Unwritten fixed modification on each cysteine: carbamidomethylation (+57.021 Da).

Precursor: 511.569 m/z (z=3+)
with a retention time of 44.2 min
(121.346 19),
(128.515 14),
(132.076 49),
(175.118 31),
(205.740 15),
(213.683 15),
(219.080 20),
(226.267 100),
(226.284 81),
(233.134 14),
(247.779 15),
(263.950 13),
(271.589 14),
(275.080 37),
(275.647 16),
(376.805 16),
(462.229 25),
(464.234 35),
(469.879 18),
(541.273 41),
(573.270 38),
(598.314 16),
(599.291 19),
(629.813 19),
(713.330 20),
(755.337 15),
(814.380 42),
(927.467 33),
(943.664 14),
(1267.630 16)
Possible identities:
1. NCLAM[+15.9949]LTNHATDR (0.99)
Calculated mass: 1531.6871 Da
Explained intensity: 42%
Backbone bonds with an ion: 8 of 12
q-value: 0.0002
Protein's organism: Chlamydomonas reinhardtii
Measured neutral mass: 1531.685 Da
Matched peaks: y1 (175.12) | y4 (462.23) | y5 (599.29) | y6 (713.33) | y7 (814.38) | y8 (927.47) | y8^2+ (464.23) | y10^2+ (573.27) | y11^2+ (629.81) | b2 (275.08) | y10-CH4SO^2+ (541.27)

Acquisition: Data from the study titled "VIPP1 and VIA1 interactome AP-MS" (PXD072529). Species in the dataset: Synechocystis sp. PCC 6803 and Chlamydomonas reinhardtii. Digestion: trypsin. Fragmentation was carried out by HCD.